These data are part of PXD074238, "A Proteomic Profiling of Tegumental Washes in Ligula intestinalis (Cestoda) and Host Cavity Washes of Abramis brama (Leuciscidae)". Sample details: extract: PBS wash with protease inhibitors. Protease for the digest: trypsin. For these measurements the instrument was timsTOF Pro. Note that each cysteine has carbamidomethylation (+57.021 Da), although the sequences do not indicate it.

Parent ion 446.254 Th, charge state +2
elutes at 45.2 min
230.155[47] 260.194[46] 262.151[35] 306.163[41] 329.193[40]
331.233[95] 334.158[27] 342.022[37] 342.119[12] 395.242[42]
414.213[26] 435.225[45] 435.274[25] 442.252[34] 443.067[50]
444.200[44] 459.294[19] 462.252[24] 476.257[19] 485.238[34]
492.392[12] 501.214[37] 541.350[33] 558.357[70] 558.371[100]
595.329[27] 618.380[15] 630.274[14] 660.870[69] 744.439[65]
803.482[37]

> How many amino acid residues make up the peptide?
A total of 7 residues.

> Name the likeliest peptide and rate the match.
FWVQALK
Match probability: 0.99

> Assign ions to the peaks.
260.194 y2, 306.163 a2, 331.233 y3, 334.158 b2, 414.213 internal-WVQ, 459.294 y4, 558.357 y5, 744.439 y6

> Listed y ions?
y2, y3, y4, y5 and y6.